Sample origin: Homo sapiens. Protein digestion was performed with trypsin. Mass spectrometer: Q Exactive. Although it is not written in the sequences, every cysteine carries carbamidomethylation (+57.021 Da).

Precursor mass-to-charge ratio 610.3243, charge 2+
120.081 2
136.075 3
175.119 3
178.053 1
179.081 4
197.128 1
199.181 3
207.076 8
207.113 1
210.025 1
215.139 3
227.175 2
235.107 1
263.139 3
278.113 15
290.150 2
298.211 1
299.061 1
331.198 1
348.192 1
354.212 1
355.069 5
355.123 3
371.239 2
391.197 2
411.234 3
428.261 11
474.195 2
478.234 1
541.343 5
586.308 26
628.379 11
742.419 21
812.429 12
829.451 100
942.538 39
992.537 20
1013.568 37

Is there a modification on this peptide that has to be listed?
Yes, this peptide has carbamylation on the N-terminus.

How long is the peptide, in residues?
11 residues long.

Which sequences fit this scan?
[Carbamyl]-YALSNSIGPVR - 85%

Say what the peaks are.
175.12: y1
371.24: y3
428.26: y4
541.34: y5
628.38: y6
742.42: y7
829.45: y8
942.54: y9
1013.57: y10
207.08: b1
278.11: b2
391.20: b3
354.21: y3-NH3
411.23: y4-NH3
812.43: y8-NH3
179.08: a1
197.13: int(PV)
136.08: immonium Y

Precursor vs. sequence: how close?
The calculated value is m/z 610.3251, and the resulting error is -1.3 ppm.

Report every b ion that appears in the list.
b1, b2 and b3.